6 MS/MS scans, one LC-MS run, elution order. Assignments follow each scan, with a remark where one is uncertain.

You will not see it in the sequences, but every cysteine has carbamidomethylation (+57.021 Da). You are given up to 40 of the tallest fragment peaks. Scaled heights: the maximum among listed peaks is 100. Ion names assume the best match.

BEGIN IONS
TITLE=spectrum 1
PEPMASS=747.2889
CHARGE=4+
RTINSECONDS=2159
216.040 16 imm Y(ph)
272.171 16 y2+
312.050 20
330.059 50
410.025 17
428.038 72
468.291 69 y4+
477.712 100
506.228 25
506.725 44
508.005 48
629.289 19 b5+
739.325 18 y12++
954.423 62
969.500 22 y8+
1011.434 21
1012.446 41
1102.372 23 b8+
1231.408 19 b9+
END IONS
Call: VREEDY[Phospho]DDEYDDDDYEDEKPVPR, good, 90%

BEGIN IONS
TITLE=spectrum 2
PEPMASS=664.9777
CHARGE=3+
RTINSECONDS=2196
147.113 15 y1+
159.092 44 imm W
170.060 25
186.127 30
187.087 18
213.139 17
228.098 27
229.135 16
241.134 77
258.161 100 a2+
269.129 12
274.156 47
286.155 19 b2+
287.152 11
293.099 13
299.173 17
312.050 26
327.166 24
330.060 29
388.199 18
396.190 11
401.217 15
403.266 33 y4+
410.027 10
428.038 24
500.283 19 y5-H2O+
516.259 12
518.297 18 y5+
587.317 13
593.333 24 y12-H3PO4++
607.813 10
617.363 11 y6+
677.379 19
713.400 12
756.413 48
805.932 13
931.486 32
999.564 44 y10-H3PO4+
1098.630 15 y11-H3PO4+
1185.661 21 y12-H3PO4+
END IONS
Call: WVS[Phospho]ASVSVGS[Phospho]QKVDAGKK, tentative, 60%; WVSAS[Phospho]VSVGS[Phospho]QKVDAGKK, speculative, 25%
The fragments leave the site open.

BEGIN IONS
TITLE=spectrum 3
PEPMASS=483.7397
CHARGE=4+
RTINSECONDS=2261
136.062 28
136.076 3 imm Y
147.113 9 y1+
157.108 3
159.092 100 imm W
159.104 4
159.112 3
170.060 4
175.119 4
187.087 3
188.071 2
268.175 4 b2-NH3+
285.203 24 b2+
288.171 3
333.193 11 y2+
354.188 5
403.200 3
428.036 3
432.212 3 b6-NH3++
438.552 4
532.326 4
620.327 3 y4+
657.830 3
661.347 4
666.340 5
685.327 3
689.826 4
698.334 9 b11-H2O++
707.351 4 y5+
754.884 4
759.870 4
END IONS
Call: RKPY[Phospho]VRPM[Oxidation]TSTWWK, tentative, 60%; RKPYVRPM[Oxidation]T[Phospho]STWWK, speculative, 25%; RKPYVRPM[Oxidation]TS[Phospho]TWWK, speculative, 5%
The fragments leave the site open.

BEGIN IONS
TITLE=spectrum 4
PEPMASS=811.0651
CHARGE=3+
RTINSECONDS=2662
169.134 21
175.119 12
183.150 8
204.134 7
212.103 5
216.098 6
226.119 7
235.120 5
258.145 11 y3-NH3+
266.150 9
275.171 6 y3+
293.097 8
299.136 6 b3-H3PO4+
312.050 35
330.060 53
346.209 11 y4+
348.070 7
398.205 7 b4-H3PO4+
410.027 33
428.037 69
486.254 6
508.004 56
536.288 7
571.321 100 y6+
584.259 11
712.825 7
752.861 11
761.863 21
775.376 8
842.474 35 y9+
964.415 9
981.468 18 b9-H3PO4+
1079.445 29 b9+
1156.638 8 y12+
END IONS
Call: S[Phospho]QTVHFQGNPVSVQGTIPQAGAK, tentative, 45%; SQT[Phospho]VHFQGNPVSVQGTIPQAGAK, tentative, 45%
The fragments leave the site open.

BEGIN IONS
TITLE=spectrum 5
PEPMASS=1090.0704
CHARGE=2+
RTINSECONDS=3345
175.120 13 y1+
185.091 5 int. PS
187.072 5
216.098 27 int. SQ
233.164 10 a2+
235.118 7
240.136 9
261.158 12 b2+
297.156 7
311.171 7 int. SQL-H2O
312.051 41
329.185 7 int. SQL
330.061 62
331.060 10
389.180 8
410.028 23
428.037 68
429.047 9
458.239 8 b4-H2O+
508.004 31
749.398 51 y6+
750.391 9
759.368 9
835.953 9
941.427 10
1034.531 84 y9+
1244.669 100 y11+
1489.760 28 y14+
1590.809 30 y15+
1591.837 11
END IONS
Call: LFSQLTGSTPLPSTPSYNIR, good, 90%

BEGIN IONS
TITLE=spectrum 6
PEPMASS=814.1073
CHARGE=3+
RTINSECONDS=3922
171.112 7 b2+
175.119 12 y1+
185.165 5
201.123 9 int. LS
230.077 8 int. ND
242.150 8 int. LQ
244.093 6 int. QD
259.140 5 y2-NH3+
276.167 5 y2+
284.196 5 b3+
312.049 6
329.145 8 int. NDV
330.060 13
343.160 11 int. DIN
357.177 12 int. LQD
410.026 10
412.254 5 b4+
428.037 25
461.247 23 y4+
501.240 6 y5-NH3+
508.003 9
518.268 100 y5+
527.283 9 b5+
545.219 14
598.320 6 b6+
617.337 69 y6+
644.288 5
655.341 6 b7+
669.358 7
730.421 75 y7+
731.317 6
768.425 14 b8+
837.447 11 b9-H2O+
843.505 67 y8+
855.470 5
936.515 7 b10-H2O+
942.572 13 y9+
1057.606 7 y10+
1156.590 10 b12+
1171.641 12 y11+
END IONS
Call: VALQDAGLSVSDINDVILVGGQTR, firm, 99%

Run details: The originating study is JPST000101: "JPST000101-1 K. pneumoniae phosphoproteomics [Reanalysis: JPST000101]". The specimen is from Klebsiella pneumoniae. Sample conditions: extract: phosphopeptide enrichment. The protease here was trypsin. Mass spectrometer used: TripleTOF 5600.